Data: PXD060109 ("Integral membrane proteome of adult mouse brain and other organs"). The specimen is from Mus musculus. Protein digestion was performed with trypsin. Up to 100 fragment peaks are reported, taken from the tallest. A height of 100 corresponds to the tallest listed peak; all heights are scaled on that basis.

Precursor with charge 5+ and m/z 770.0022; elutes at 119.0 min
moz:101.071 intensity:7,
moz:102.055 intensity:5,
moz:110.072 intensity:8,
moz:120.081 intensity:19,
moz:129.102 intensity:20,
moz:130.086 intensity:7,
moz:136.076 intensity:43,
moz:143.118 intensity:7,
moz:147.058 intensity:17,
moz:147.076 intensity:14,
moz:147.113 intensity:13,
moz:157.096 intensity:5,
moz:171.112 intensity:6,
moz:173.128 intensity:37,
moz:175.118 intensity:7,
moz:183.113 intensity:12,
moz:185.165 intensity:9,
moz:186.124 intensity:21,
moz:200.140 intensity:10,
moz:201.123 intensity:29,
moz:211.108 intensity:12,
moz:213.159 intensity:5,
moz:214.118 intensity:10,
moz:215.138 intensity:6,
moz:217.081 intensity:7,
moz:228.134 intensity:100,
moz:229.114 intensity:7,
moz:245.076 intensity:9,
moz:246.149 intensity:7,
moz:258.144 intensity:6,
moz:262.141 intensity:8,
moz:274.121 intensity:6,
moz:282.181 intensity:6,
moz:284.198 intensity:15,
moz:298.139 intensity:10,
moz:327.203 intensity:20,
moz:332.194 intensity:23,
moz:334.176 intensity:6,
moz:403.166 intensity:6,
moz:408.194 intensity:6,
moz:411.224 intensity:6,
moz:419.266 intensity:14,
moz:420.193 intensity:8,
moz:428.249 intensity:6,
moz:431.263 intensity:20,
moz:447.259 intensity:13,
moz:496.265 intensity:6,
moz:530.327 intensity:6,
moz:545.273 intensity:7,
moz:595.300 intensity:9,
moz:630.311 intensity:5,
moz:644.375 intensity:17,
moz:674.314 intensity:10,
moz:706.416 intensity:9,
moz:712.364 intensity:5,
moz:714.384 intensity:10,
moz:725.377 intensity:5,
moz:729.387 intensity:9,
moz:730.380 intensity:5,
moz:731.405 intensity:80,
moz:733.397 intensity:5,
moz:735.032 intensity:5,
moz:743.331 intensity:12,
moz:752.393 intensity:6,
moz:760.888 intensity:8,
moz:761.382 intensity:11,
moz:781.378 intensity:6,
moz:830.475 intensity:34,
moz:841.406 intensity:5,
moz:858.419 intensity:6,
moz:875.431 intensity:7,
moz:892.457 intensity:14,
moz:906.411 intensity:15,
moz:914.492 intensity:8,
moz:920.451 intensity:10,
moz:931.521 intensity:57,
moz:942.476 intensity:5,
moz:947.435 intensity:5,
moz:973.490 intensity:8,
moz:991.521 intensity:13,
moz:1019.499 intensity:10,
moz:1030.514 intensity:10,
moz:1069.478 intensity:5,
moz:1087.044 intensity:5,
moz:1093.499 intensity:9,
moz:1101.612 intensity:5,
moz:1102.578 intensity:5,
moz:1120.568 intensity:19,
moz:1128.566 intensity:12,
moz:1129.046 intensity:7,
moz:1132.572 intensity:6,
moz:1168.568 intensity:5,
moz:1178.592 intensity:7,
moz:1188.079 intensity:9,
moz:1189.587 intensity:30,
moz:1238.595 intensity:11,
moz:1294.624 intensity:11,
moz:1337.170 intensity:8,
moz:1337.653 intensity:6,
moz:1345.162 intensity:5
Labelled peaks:
  147.113 y_1 +K
  332.194 y_3 +GQ
  431.263 y_4 +V
  530.327 y_5 +V
  644.375 y_6 +N
  731.405 y_7 +S
  830.475 y_8 +V
  931.521 y_9 +T
  228.134 b_2 +IN
  327.203 b_3 +V
  428.249 b_4 +T
  630.311 b_6 +DS
  858.419 b_8 +LD
  991.521 b_18^2+
  129.102 y_1-H2O
  130.086 y_1-NH3
  258.144 y_2-NH3
  714.384 y_7-NH3
  914.492 y_9-NH3
  211.108 b_2-NH3
  411.224 b_4-NH3
  200.140 a_2
  143.118 internal GI-CO
  157.096 internal VG
  171.112 internal GI
  173.128 internal VT-CO
  183.113 internal VT-H2O
  186.124 internal NV-CO
  201.123 internal VT
  214.118 internal NV
  215.138 internal LT
  217.081 internal TD
  334.176 internal YGI
  101.071 Q immonium
  102.055 E immonium
  110.072 H immonium
  136.076 Y immonium
Hits: {"INVTDSLDLTTLSIKETHKDDGGQYGITVSNVVGQK": "fairly confident"}
Mods: none | Calculated monoisotopic mass: 3844.9694 Da | Cleavages seen: 14 of 35 | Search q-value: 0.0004